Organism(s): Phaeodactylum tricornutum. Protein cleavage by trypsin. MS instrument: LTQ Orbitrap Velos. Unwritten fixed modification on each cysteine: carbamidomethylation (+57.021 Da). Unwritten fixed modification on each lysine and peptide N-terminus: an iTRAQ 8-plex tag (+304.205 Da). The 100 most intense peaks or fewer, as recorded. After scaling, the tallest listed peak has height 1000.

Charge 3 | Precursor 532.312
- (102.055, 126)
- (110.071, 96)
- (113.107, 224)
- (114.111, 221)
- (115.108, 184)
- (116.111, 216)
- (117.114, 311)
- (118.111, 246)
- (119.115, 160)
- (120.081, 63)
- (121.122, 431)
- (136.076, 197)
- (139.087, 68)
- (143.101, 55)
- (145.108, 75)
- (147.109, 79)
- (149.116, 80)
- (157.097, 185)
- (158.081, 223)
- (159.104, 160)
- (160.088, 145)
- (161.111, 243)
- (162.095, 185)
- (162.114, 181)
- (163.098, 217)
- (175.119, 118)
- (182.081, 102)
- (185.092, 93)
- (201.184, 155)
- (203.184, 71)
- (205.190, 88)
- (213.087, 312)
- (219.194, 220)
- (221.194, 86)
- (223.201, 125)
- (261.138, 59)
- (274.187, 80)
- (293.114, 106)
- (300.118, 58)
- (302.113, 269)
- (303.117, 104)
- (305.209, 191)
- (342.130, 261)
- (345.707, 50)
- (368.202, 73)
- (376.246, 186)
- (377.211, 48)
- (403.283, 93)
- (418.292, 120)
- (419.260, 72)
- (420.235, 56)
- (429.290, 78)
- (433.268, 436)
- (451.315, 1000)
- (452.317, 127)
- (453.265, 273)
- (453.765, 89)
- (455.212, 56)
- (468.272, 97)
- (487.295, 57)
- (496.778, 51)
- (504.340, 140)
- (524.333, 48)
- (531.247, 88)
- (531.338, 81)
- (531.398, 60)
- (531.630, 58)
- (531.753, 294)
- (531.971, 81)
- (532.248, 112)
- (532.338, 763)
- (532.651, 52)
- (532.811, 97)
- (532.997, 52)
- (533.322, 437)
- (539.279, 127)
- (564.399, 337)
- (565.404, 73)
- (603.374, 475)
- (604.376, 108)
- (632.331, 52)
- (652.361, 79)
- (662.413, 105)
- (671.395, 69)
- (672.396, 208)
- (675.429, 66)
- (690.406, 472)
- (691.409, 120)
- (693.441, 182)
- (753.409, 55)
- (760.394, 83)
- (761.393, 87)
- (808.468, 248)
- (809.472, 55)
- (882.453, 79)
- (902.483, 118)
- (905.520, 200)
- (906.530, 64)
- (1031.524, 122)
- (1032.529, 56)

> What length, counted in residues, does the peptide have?
Length: 10 residues.

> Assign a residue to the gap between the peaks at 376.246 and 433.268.
A difference of 57.022 is observed; it matches glycine (G), residue mass 57.021.

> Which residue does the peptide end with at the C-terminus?
K, that is, lysine.

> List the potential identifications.
#1 AGVASPDELK (0.99)

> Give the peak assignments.
m/z 451.32: y1
m/z 603.37: b4
m/z 690.41: b5
m/z 433.27: b2
m/z 121.12: tag reporter
m/z 564.40: y2
m/z 117.11: tag reporter
m/z 453.27: y5++
m/z 342.13: PDE internal
m/z 808.47: y4
m/z 118.11: tag reporter
m/z 113.11: tag reporter
m/z 114.11: tag reporter
m/z 116.11: tag reporter
m/z 672.40: b5-H2O
m/z 905.52: y5
m/z 305.21: cleaved tag
m/z 376.25: b1
m/z 115.11: tag reporter
m/z 693.44: y3
m/z 119.12: tag reporter
m/z 504.34: a3
m/z 452.32: y1 M+1
m/z 102.06: imm. E
m/z 1031.52: b8
m/z 691.41: b5 M+1
m/z 902.48: b7
m/z 604.38: b4 M+1
m/z 662.41: a5
m/z 453.77: y5++ M+1
m/z 274.19: y2-NH3++
m/z 565.40: y2 M+1
m/z 675.43: y3-H2O
m/z 906.53: y5 M+1
m/z 300.12: SPD internal
m/z 1032.53: b8 M+1
m/z 455.21: PDEL internal
m/z 809.47: y4 M+1
m/z 496.78: y6++

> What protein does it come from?
Rhodanese domain-containing protein (PTTT1_LOCUS42403, A0A8J9TCP9), residues 6 to 15.

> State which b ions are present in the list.
b1, b2, b4, b5, b7 and b8.

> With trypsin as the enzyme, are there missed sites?
There are none.

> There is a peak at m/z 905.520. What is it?
The m/z 905.520 peak is y5, meaning the last 5 residues (PDELK), charge 1+.